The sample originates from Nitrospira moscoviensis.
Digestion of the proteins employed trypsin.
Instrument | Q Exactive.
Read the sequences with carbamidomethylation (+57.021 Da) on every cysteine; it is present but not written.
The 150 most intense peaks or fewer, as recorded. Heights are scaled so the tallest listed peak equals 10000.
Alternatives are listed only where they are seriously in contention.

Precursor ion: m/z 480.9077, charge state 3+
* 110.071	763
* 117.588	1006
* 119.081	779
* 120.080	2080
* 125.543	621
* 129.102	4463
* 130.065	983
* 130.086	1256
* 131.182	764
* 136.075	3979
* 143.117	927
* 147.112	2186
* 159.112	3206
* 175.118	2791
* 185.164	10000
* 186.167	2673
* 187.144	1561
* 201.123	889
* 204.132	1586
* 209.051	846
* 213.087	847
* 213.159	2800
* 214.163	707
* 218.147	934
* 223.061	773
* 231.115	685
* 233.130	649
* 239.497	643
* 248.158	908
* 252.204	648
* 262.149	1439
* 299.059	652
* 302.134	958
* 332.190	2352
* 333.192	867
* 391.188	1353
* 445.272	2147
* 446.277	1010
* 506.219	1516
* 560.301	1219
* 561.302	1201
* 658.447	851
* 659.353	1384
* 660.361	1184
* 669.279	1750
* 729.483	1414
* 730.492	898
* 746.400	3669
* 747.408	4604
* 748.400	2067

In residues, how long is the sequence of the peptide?
12 residues in total.

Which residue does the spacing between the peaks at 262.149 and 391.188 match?
Observed difference: 129.039. Matching residue: glutamate (E). Residue mass: 129.043.

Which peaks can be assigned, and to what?
y1 +R = 175.118, y2 +S = 262.149, y3 +E = 391.188, y4 +D = 506.219, y5 +Y = 669.279, b6 = 659.353, immonium Y = 136.075, b6 iso1 = 660.361

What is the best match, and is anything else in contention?
KLGMTQIYDESR [99%]
Probably mixed in: VLSVDLGAGK/2 at m/z 479.78, with y1 = 147.112, y2 = 204.132, b2 = 213.159, y4 = 332.190, y5 = 445.272, y6 = 560.301, y8 = 746.400